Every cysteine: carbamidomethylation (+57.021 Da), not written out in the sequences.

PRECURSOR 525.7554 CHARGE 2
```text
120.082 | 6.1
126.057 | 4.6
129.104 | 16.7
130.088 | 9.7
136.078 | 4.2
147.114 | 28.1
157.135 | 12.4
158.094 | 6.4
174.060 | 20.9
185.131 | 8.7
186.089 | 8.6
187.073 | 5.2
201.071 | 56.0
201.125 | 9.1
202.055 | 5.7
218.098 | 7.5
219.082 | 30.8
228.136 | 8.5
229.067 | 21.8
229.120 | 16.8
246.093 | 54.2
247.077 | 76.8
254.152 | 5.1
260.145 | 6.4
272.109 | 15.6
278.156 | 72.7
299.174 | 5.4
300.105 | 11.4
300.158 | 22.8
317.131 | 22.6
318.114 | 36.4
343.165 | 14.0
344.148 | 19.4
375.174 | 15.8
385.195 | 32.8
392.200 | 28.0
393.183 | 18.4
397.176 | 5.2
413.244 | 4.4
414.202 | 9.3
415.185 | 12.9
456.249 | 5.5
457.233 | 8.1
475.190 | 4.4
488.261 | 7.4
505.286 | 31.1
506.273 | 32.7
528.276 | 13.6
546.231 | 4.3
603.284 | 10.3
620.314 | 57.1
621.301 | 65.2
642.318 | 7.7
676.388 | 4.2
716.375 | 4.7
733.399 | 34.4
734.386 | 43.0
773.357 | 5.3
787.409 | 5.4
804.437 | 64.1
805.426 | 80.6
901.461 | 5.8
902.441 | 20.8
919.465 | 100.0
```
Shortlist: {"MNALDLN(+0.98)MK": "medium, 70%", "MN(+0.98)ALDLNMK": "very low, 30%"}
Localization is not certain.
Peak labels (best match): 129.104 y1-H2O, 130.088 y1-NH3, 147.114 y1, 157.135 int. AL-CO, 158.094 int. NA-CO, 185.131 int. AL, 186.089 int. NA, 201.125 int. LD-CO, 218.098 a2, 219.082 int. N(+0.98)M-CO, 229.067 b2-NH3, 229.120 int. LD, 246.093 b2, 247.077 int. N(+0.98)M, 260.145 y2-H2O, 278.156 y2, 299.174 int. NAL, 300.105 b3-NH3, 300.158 int. ALD, 317.131 b3, 344.148 int. DLN(+0.98), 375.174 y3-H2O, 393.183 y3, 413.244 int. ALDL, 414.202 int. NALD, 457.233 int. LDLN(+0.98), 475.190 int. DLN(+0.98)M, 488.261 y4-H2O, 506.273 y4, 603.284 y5-H2O, 621.301 y5, 716.375 y6-H2O, 734.386 y6, 773.357 b7, 787.409 y7-H2O, 805.426 y7, 901.461 y8-H2O, 902.441 y8-NH3, 919.465 y8

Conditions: Sample species: Homo sapiens. Digestion: trypsin. Fragmentation was carried out by HCD.